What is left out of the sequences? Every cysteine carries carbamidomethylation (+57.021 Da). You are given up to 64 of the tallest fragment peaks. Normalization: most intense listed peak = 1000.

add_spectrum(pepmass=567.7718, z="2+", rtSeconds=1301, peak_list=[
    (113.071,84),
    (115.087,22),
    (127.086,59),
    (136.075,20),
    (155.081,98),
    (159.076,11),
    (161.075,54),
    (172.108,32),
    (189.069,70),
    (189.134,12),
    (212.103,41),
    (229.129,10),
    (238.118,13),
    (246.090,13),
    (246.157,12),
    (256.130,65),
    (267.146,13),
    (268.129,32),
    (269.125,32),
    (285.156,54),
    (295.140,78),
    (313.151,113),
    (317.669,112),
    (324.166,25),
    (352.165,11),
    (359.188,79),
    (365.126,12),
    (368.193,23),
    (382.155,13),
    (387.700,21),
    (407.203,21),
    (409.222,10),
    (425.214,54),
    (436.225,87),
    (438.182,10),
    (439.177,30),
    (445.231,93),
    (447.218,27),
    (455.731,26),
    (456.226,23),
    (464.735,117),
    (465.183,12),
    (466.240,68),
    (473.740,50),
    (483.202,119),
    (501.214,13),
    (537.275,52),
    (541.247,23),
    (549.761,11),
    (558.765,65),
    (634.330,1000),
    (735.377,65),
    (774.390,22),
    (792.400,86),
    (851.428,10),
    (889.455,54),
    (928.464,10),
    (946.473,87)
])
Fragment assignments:
189.134  y1 +R(me)
246.157  y2 +G
409.222  y3 +Y
466.240  y4 +G
537.275  y5 +A
634.330  y6 +P
317.669  y6++
735.377  y7 +T
368.193  y7++
792.400  y8 +G
889.455  y9 +P
445.231  y9++
946.473  y10 +G
473.740  y10++
189.069  b2 +GM
246.090  b3 +G
501.214  b6 +PGT
172.108  y1-NH3
229.129  y2-NH3
359.188  y7-H2O++
774.390  y8-H2O
387.700  y8-H2O++
436.225  y9-H2O++
928.464  y10-H2O
464.735  y10-H2O++
382.155  b5-H2O
483.202  b6-H2O
161.075  a2
558.765  prec-H2O++
127.086  int(GP-CO)
155.081  int(GP)
159.076  int(GT)
212.103  int(GPG)
238.118  int(PGT-H2O)
256.130  int(PGT)
313.151  int(GPGT)
136.075  immonium Y
Match: GMGPGTPAGYGR(me)
How sure: high, 99%
PTMs: methylation on R12; Calculated monoisotopic mass: 1133.5288 Da; Intensity explained: 82%; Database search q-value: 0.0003; Protein: Splicing factor, proline- and glutamine-rich (SFPQ, P23246); Residues: 682-693; Species: Homo sapiens; Measured neutral mass: 1133.529 Da

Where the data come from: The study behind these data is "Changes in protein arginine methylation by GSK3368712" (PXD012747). Species sampled: Homo sapiens. Enzymatic digestion was performed using trypsin. Fragmentation by HCD.